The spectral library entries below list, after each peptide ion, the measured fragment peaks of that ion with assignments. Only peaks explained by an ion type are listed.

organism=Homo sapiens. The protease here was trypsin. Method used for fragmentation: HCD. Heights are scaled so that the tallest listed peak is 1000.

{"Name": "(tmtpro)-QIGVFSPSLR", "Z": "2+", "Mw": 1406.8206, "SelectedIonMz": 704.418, "data": [[175.12, 1000, "y1"], [433.27, 904, "b1"], [975.56, 718, "y9"], [862.48, 661, "y8"], [702.45, 611, "b4"], [455.26, 509, "y4-NH3"], [305.22, 463, "tag ion"], [603.38, 456, "b3"], [120.08, 428, "imm(F)"], [472.29, 357, "y4"], [849.52, 346, "b5"], [936.55, 340, "b6"], [405.28, 252, "a1"], [546.36, 247, "b2"], [706.39, 244, "y6"], [559.32, 204, "y5"], [271.18, 148, "y2-NH3"], [158.09, 146, "y1-NH3"], [674.45, 131, "a4"], [542.29, 129, "y5-NH3"], [288.20, 114, "y2"], [918.53, 106, "b6-H2O"], [805.45, 96, "y7"], [695.90, 96, "precursor-NH3(2+)"], [112.09, 95, "imm(R-NH3)"]]}
Est. probability: 0.99

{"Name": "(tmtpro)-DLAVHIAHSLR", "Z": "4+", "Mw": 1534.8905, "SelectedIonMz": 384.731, "data": [[110.07, 1000, "imm(H)"], [420.24, 579, "b1"], [583.33, 489, "y5"], [696.41, 353, "y6"], [533.33, 293, "b2"], [223.15, 255, "int HI-CO"], [604.36, 230, "b3"], [375.23, 176, "y3"], [417.24, 169, "y7(2+)"], [175.12, 161, "y1"], [237.13, 138, "int VH"], [512.29, 114, "y4"], [703.43, 113, "b4"], [251.15, 109, "int HI"], [308.17, 68, "int AVH"], [256.65, 68, "y4(2+)"], [305.22, 52, "tag ion"], [278.50, 51, "y7(3+)"], [833.47, 51, "y7"], [505.33, 51, "a2"], [209.10, 47, "int AH"], [288.20, 46, "y2"], [322.19, 43, "int HIA"], [173.13, 40, "int SL-CO"], [576.37, 37, "a3"], [565.32, 37, "y5-H2O"], [209.14, 36, "int VH-CO"], [158.09, 34, "y1-NH3"], [292.17, 29, "y5(2+)"], [201.12, 29, "int SL"], [350.22, 27, "int VHI"], [348.71, 25, "y6(2+)"], [157.13, 23, "int LA-CO"], [296.14, 22, "int AHS"], [466.77, 22, "y8(2+)"], [495.27, 22, "y4-NH3"], [679.39, 22, "y6-NH3"], [502.29, 21, "y9(2+)"], [678.40, 21, "y6-H2O"], [247.64, 21, "y4-H2O(2+)"], [566.30, 20, "y5-NH3"], [408.23, 20, "y7-H2O(2+)"], [225.10, 20, "int HS"], [181.11, 18, "int AH-CO"], [358.21, 17, "y3-NH3"], [185.13, 17, "int LA"], [409.22, 16, "int IAHS"], [675.44, 16, "a4"]]}
Est. probability: 0.99